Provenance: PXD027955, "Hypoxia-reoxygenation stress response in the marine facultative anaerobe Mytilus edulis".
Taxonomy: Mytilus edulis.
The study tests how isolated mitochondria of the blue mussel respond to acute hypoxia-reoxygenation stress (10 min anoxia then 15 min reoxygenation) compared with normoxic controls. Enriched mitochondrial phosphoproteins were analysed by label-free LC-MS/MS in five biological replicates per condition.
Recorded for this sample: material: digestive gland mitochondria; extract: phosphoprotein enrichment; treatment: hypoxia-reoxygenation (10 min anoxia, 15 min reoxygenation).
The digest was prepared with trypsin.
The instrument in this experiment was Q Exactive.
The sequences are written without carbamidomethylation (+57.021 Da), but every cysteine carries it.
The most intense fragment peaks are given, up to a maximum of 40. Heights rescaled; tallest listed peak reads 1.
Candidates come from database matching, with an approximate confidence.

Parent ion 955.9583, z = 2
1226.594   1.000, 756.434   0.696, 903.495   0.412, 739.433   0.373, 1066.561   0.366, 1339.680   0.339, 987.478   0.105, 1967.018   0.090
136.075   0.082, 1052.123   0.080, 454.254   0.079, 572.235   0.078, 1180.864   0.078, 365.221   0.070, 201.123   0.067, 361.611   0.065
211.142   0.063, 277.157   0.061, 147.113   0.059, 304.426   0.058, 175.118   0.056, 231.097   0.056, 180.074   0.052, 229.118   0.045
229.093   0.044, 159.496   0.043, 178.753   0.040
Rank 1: VDENNICYFPSVIANR, probability 90%
PTMs: only the fixed ones
Elemental formula: C83H127N23O27S
Theoretical neutral mass: 1909.8992 Da
Explained intensity: 67%
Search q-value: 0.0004
Species: Mytilus edulis
Measured neutral mass: 1909.902 Da
Stretches of unproven order: V1-N5, P10-N15
Annotated peaks: 136.08 (Y immonium), 175.12 (y1), 229.09 (internal-NN), 572.24 (b5), 756.43 (y7), 903.50 (y8), 1066.56 (y9), 1226.59 (y10), 1339.68 (y11)